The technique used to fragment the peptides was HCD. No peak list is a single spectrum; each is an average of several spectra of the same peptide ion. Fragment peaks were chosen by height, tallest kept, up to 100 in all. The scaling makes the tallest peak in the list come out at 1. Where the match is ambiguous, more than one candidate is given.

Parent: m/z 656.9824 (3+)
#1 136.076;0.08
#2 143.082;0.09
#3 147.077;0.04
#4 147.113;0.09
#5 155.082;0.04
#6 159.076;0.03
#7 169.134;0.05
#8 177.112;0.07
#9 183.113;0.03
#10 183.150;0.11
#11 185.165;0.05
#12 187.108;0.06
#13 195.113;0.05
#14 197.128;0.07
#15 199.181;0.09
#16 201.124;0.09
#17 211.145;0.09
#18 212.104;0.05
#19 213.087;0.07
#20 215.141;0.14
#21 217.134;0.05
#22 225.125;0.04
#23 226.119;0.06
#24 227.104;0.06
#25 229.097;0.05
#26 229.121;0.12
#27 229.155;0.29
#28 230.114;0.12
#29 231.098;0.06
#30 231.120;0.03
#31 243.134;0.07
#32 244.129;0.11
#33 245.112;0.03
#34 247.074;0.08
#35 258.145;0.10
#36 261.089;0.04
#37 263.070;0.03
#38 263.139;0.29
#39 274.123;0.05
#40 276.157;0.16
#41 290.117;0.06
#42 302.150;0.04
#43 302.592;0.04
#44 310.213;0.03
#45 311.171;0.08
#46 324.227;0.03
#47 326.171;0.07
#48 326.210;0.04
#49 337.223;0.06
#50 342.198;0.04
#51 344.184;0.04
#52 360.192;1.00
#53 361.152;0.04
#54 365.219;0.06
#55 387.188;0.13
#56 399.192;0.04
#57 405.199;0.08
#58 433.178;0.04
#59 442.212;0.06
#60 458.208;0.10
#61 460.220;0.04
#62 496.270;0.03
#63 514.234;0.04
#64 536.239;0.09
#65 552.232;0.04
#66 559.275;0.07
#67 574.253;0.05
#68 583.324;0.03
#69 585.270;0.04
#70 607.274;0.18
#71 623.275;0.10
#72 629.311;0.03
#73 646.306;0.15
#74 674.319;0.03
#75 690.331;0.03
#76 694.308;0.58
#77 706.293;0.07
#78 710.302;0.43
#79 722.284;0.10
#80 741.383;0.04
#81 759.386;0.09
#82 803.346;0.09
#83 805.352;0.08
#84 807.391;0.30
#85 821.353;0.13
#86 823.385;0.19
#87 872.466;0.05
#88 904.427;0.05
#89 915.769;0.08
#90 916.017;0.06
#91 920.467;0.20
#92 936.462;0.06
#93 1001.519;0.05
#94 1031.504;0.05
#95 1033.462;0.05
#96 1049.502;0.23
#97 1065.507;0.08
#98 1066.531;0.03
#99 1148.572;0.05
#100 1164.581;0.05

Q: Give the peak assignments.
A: 147.11: y1, 276.16: y2, 405.20: y3, 536.24: y4, 694.31: y6, 807.39: y7, 920.47: y8, 1148.57: y10, 143.08: b2, 274.12: b3, 361.15: b4, 460.22: b5, 722.28: b7, 821.35: b8, 258.15: y2-H2O, 387.19: y3-H2O, 1031.50: y9-H2O, 442.21: b5-H2O, 803.35: b8-H2O, 290.12: internal AMS, 342.20: internal VEL

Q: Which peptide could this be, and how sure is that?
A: AAMSVM[+15.9949]DVVELISAMEEK
Match probability: 0.90
Could also be: AAM[+15.9949]SVMDVVELISAMEEK [0.05]

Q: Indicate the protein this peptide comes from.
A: Large ribosomal subunit protein bL12 (rplL, P0A7K2), residues 13 to 30.